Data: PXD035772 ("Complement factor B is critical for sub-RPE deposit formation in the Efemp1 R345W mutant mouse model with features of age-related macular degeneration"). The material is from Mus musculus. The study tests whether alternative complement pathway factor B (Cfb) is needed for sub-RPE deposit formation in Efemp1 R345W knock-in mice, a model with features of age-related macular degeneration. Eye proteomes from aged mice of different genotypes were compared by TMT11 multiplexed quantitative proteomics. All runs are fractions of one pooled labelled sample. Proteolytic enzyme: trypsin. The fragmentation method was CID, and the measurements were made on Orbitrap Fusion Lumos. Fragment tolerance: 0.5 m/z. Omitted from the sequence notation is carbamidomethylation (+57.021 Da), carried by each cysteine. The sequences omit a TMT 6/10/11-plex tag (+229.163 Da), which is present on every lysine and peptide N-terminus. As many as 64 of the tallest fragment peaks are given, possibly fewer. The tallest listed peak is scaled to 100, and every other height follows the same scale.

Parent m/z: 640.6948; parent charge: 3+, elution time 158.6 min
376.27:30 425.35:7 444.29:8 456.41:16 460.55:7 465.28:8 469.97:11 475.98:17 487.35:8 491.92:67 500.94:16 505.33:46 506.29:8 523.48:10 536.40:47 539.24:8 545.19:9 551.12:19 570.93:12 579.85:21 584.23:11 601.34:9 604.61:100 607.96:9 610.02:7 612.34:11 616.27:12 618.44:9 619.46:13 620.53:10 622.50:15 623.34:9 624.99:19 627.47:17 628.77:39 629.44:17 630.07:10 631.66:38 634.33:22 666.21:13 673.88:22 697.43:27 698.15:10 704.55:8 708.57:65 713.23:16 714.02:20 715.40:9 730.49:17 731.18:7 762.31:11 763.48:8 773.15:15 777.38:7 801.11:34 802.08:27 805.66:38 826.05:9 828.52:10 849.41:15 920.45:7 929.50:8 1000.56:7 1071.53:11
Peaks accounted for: y1 (376.27); y2 (505.33); y3 (634.33); y4 (762.31); y5 (849.41); y5++ (425.35); y6 (920.45); b2 (444.29); b5 (715.40); b6 (828.52); b7 (929.50); b7++ (465.28); b8 (1000.56); b8++ (500.94); b9 (1071.53); b9++ (536.40); b10++ (579.85); b12++ (708.57); b13++ (773.15); b3-H2O (539.24); b5-H2O (697.43); b7-H2O++ (456.41); b8-H2O++ (491.92); b10-H2O++ (570.93); y2-H2O or y7-H2O++ (487.35); y2 13C (506.29)
Peptide call: VDLASLTAASQEEK (99%)
Modifications: only the fixed ones | Elemental formula: C77[13C]8H144N18[15N]2O29 | Calculated monoisotopic mass: 1919.0617 Da | Error: +0.4 ppm | Matched intensity: 43% | Bonds covered: 10 of 13 | Organism: Mus musculus | Precursor neutral mass: 1919.063 Da